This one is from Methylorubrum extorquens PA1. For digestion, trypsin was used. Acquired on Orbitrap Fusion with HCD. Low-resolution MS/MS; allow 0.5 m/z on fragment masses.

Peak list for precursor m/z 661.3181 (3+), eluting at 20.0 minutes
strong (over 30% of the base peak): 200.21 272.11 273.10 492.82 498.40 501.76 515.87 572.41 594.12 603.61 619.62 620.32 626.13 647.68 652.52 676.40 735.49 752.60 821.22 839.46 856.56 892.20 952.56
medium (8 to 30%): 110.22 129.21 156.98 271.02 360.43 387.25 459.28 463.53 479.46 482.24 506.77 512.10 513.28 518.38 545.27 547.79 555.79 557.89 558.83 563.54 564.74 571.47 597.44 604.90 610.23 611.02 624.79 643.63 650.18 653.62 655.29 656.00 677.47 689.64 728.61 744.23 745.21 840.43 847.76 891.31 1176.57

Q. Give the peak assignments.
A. 676.40 is y6, 839.46 is y7, 952.56 is y8, 545.27 is y9++, 1176.57 is y10, 624.79 is y11++, 752.60 is y13++, 821.22 is y14++, 547.79 is y14+++, 856.56 is y15++, 571.47 is y15+++, 892.20 is y16++, 200.21 is b2, 479.46 is b5, 735.49 is b7, 515.87 is b10++, 572.41 is b11++, 603.61 is b17+++, 563.54 is b11-H2O++, 847.76 is b16++ or y15-H2O++, 110.22 is H immonium, 677.47 is y6 isotope, 840.43 is y7 isotope

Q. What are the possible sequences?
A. AQAAHQQASHLYGQMANR
Estimated confidence: 99%